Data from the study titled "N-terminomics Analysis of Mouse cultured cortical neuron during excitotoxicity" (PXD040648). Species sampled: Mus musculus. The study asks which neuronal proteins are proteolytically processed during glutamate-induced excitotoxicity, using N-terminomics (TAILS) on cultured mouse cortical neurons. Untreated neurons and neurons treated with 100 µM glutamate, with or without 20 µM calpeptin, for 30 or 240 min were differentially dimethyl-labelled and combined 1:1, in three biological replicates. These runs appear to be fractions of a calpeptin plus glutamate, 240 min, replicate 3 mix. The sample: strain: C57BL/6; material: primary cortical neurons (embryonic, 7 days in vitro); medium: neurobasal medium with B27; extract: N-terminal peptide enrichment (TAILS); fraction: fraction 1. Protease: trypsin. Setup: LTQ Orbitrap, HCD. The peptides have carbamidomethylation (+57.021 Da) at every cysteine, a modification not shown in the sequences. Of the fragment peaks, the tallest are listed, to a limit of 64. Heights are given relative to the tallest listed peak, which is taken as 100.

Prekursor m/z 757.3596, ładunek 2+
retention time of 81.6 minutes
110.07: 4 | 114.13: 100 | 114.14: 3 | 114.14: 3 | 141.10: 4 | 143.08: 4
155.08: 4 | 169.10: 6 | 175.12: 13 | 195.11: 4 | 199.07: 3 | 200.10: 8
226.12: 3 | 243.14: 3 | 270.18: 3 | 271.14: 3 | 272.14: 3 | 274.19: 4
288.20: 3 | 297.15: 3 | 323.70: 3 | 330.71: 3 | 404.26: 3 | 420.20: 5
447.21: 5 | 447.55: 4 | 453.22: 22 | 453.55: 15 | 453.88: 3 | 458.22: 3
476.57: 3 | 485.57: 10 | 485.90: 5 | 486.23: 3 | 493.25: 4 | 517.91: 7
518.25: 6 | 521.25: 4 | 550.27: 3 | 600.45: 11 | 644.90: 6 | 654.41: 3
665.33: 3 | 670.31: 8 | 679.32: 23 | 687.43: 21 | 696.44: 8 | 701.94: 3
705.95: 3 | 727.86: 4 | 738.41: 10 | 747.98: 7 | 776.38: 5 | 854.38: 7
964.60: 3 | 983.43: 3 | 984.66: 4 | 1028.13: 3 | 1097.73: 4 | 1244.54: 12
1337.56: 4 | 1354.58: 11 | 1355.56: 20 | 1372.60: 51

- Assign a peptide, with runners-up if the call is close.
  [Dimethyl]-IQFNESFAEMNR
Confidence: high

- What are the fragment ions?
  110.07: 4 ? | 114.13: 100 a1 | 114.14: 3 ? | 114.14: 3 ? | 141.10: 4 ? | 143.08: 4 ?
155.08: 4 ? | 169.10: 6 ? | 175.12: 13 y1 | 195.11: 4 ? | 199.07: 3 ? | 200.10: 8 ?
226.12: 3 ? | 243.14: 3 ? | 270.18: 3 b2 | 271.14: 3 ? | 272.14: 3 y2-NH3 | 274.19: 4 ?
288.20: 3 ? | 297.15: 3 ? | 323.70: 3 ? | 330.71: 3 ? | 404.26: 3 ? | 420.20: 5 y3
447.21: 5 ? | 447.55: 4 ? | 453.22: 22 ? | 453.55: 15 ? | 453.88: 3 ? | 458.22: 3 ?
476.57: 3 ? | 485.57: 10 ? | 485.90: 5 ? | 486.23: 3 ? | 493.25: 4 ? | 517.91: 7 ?
518.25: 6 ? | 521.25: 4 ? | 550.27: 3 ? | 600.45: 11 ? | 644.90: 6 ? | 654.41: 3 ?
665.33: 3 ? | 670.31: 8 ? | 679.32: 23 ? | 687.43: 21 ? | 696.44: 8 ? | 701.94: 3 ?
705.95: 3 ? | 727.86: 4 ? | 738.41: 10 ? | 747.98: 7 ? | 776.38: 5 ? | 854.38: 7 y7
964.60: 3 ? | 983.43: 3 y8 | 984.66: 4 ? | 1028.13: 3 ? | 1097.73: 4 ? | 1244.54: 12 y10
1337.56: 4 ? | 1354.58: 11 y11-H2O | 1355.56: 20 y11-NH3 | 1372.60: 51 y11